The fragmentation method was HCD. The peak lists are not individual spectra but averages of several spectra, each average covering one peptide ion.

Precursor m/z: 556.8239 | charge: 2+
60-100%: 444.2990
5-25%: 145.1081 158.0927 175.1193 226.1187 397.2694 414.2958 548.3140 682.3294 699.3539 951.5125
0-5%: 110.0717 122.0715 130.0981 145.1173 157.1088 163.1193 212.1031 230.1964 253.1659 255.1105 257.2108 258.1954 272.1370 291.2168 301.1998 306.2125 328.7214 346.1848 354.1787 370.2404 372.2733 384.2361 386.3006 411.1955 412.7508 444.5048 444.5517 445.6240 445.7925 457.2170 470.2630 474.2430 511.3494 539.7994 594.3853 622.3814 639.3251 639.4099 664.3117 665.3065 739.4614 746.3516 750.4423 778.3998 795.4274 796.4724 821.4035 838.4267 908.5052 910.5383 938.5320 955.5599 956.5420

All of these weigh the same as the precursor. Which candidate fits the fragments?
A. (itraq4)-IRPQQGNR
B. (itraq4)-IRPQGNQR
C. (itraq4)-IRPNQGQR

Answer: A, (itraq4)-IRPQQGNR.

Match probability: 99%
Fragment assignments:
699.3539	y6
175.1193	y1
397.2694	b2-NH3
145.1081	intact tag
548.3140	p-NH3++
682.3294	y6-NH3
414.2958	b2
158.0927	y1-NH3
622.3814	b4-NH3
938.5320	b7
354.1787	int. PQQ
838.4267	y7-NH3
474.2430	y4
258.1954	b1
157.1088	y1-H2O
457.2170	y4-NH3
272.1370	y2-NH3
639.4099	b4
346.1848	y3
511.3494	b3
750.4423	b5-NH3
386.3006	a2
411.1955	int. PQQG
384.2361	b5++
230.1964	a1
910.5383	a7
412.7508	b6++